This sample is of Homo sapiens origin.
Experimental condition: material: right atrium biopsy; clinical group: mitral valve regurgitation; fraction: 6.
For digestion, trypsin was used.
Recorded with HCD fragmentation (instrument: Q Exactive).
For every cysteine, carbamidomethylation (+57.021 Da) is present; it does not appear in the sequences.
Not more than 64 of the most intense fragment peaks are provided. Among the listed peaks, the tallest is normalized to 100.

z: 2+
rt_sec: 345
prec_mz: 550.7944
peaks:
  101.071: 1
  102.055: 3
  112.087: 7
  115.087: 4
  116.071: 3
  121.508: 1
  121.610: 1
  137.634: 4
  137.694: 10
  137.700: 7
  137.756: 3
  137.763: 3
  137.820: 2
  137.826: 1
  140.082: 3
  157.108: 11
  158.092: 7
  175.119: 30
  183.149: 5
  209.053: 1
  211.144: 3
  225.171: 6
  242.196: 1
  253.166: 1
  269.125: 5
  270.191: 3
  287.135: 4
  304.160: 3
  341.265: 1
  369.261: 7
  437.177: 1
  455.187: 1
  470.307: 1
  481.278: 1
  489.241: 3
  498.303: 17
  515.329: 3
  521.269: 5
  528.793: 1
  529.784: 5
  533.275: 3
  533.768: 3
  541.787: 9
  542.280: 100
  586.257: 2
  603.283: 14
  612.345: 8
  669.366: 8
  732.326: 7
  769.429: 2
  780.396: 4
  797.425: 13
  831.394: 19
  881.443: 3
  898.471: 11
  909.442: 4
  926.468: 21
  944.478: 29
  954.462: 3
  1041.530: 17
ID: RIVENGQER
Confidence in the match: firm
Not ruled out: none
PTMs: none | Calculated mass: 1099.5734 Da | Matched intensity: 77% | Cleavages seen: 8 of 8 | Neutral mass: 1099.574 Da
Ion assignments: {"y1": 175.119, "y2": 304.160, "y4": 489.241, "y5": 603.283, "y6": 732.326, "y7": 831.394, "y8": 944.478, "b2": 270.191, "b3": 369.261, "b4": 498.303, "b5": 612.345, "b6": 669.366, "b7": 797.425, "b8": 926.468, "y1-H2O": 157.108, "y1-NH3": 158.092, "y2-NH3": 287.135, "y5-NH3": 586.257, "b2-NH3": 253.166, "b4-NH3": 481.278, "b7-NH3": 780.396, "b8-NH3": 909.442, "a2": 242.196, "a3": 341.265, "a4": 470.307, "a7": 769.429, "a8": 898.471, "precursor-H2O 2+": 541.787, "precursor-NH3 2+": 542.280, "immonium Q": 101.071, "immonium E": 102.055, "immonium R-NH3": 112.087}